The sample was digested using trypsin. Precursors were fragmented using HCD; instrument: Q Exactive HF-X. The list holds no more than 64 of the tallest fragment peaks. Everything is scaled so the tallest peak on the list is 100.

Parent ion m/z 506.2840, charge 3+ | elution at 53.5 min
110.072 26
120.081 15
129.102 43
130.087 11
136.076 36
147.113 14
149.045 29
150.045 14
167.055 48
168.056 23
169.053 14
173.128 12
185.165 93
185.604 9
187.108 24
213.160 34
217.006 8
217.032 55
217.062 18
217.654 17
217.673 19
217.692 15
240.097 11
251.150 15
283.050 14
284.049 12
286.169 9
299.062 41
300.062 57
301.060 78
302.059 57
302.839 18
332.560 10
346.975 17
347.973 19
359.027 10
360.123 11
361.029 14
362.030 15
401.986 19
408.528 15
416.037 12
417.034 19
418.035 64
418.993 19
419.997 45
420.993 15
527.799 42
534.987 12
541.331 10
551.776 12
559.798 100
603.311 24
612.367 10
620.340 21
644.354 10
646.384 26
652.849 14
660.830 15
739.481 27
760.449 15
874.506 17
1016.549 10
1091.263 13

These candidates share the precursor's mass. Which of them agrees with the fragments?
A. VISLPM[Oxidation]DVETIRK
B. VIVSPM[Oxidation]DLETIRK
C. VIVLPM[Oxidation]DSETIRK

Answer: B
How many b and y ions match? 4 for A, 7 for B and 5 for C.

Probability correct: 99%
Peak annotations:
ion	m/z
y1-H2O	129.10
y1-NH3	130.09
y1	147.11
a2	185.17
b2	213.16
PM[Oxidation]D internal	360.12
y9-CH4SO^2	527.80
y9^2	559.80
y10^2	603.31
y5	646.38
y11^2	652.85
y7	874.51